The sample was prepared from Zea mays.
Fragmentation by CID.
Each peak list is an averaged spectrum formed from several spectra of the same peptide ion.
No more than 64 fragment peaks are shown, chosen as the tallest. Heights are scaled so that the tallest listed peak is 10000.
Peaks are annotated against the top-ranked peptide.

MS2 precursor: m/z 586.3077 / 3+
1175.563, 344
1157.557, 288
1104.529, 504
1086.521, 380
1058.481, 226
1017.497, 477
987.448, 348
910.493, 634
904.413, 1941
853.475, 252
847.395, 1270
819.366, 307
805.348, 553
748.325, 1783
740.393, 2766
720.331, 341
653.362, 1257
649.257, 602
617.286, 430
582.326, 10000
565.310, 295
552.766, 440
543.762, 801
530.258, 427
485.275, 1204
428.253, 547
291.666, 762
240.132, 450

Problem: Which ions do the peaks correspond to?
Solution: 428.253 y4 | 485.275 y5 | 582.326 y6 | 291.666 y6(2+) | 653.362 y7 | 740.393 y8 | 853.475 y9 | 910.493 y10 | 649.257 b5 | 748.325 b6 | 847.395 b7 | 904.413 b8 | 1017.497 b9 | 1104.529 b10 | 552.766 b10(2+) | 1175.563 b11 | 1086.521 b10-18 | 543.762 b10-18(2+) | 1157.557 b11-18 | 720.331 a6

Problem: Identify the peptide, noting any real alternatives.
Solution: MKEEMVVGLSAPGPVGR
Conf.: firm

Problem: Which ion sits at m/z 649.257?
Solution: m/z: 649.257 | Ion: b5 | Description: the first 5 residues (MKEEM), charge 1+

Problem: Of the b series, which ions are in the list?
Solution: b5, b6, b7, b8, b9, b10 and b11.

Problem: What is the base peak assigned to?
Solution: At m/z 582.326: y6, corresponding to the last 6 residues (PGPVGR), charge 1+.